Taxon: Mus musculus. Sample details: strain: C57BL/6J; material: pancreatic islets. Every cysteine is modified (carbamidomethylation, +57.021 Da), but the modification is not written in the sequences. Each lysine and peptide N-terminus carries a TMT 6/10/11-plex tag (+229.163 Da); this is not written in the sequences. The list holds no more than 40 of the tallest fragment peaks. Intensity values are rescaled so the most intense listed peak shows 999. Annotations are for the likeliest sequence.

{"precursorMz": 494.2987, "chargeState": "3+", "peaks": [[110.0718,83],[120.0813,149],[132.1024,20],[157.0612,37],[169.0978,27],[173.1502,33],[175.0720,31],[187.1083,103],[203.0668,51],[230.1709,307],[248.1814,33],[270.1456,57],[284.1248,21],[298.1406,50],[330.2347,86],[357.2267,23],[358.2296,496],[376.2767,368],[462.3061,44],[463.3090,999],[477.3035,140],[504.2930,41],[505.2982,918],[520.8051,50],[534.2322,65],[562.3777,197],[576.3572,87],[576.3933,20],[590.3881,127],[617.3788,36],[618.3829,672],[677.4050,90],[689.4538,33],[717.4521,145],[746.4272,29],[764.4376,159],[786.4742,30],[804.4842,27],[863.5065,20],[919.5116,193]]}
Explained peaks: 376.28: y1, 463.31: y2, 562.38: y3, 677.41: y4, 764.44: y5, 863.51: y6, 358.23: b1, 505.30: b2, 618.38: b3, 717.45: b4, 804.48: b5, 919.51: b6, 746.43: y5-18, 786.47: b5-18, 330.23: a1, 477.30: a2, 590.39: a3, 689.45: a4, 169.10: VS-18 internal, 175.07: SN(+0.98)-28 internal, 187.11: VS internal, 203.07: SN(+0.98) internal, 120.08: F immonium, 230.17: intact tag
Peptide call: QFLVSN(+0.98)VSK, 99%
Molecular formula: C62[13C]8H115N13[15N]2O19
Theoretical neutral mass: 1479.8703 Da
Precursor mass error: +2.7 ppm
Backbone bonds with an ion: 8 of 8
Protein's organism: Mus musculus
Observed mass: 1479.874 Da
Residues the ladder does not order: none